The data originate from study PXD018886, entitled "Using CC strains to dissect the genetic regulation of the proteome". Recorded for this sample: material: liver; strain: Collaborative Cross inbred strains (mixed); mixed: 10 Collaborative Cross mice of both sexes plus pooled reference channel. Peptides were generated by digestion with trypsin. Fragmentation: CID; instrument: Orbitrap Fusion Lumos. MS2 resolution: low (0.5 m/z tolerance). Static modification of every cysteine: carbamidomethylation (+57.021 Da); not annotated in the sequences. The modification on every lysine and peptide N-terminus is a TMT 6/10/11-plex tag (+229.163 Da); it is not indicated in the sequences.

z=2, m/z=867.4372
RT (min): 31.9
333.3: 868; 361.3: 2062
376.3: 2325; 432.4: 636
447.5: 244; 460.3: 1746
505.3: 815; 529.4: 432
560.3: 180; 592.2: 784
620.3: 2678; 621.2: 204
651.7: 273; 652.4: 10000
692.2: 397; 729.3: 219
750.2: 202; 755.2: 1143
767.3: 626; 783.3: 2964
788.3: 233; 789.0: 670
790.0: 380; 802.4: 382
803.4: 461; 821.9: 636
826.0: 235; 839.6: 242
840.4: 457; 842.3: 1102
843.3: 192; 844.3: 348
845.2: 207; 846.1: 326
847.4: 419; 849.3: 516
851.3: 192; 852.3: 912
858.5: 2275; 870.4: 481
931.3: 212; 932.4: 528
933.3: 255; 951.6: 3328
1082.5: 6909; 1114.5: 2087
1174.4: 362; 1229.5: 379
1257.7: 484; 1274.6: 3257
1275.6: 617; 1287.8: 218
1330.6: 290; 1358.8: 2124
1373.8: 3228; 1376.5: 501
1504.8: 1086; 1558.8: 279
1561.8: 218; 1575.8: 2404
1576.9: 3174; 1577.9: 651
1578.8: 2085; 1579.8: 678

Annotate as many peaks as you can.
376.3 y1 +K, 505.3 y2 +E, 652.4 y3 +F, 951.6 y6 +SPD, 1114.5 y7 +Y, 1274.6 y8 +C, 1373.8 y9 +V, 361.3 b1 +M, 460.3 b2 +V, 620.3 b3 +C, 783.3 b4 +Y, 870.4 b5 +S, 1082.5 b7 +PD, 1229.5 b8 +F, 1358.8 b9 +E, 847.4 y5-NH3, 1257.7 y8-NH3, 852.3 b5-H2O, 333.3 a1, 432.4 a2, 1330.6 a9, 858.5 precursor-H2O^2, 621.2 b3 13C, 1275.6 y8 13C

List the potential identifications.
MVCYSPDFEK
Est. probability: 0.99
Could also be: none found

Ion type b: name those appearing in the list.
b1, b2, b3, b4, b5, b7, b8 and b9.

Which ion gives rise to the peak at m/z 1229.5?
At m/z 1229.5: b8, corresponding to the first 8 residues (MVCYSPDF), charge 1+.

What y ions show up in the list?
y1, y2, y3, y6, y7, y8 and y9.